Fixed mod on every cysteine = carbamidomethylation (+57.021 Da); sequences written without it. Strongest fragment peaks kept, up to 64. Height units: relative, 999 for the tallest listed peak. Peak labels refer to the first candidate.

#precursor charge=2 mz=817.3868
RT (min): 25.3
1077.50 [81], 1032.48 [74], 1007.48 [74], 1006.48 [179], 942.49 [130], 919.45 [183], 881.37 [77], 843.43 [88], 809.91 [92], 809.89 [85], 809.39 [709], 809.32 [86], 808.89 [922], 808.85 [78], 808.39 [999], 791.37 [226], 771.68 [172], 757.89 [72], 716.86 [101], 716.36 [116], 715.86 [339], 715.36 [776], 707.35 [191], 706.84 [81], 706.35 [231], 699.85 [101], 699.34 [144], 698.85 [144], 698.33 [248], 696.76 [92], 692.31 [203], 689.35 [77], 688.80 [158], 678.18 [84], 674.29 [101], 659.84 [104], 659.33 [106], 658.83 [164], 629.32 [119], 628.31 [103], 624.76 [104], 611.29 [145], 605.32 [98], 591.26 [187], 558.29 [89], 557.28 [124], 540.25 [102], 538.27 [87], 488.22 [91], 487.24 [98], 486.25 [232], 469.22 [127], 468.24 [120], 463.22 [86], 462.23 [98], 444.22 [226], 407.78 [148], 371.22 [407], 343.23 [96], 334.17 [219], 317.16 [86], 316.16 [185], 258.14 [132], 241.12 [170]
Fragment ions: y2 (334.17), y3 (462.23), y4 (591.26), y5 (692.31), y6 (791.37), y7 (919.45), y8 (1006.48), y9 (1077.50), b2 (258.14), b3 (371.22), b4 (486.25), b5 (557.28), b6 (628.31), b7 (715.36), b8 (843.43), b9 (942.49), y2-18 (316.16), y3-18 (444.22), y5-18 (674.29), b2-17 (241.12), b4-18 (468.24), b4-17 (469.22), b5-17 (540.25), b6-17 (611.29), b7-17 (698.33), a3 (343.23), prec-18(2+) (808.39), b4 M+1 (487.24), y8 M+1 (1007.48)
What it could be: {"QELDAASKVTEQEW": "99%"}
Chemical formula: C70H108N18O27 | Precursor error: -2.5 ppm | Matched intensity: 52% | Bonds covered: 11 of 13 | Source protein: Clathrin light chain B (CLTB, P09497) | Position in protein: 115-128 | Taxon: Homo sapiens | Precursor neutral mass: 1632.759 Da

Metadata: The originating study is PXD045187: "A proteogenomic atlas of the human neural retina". Sampled organism(s): Homo sapiens. Conditions of this sample: material: neural retina; clinical group: healthy (no visual impairment). Cleavage enzyme: chymotrypsin. Recorded on timsTOF Pro 2. Fragment masses are of low resolution, good to about 0.5 m/z.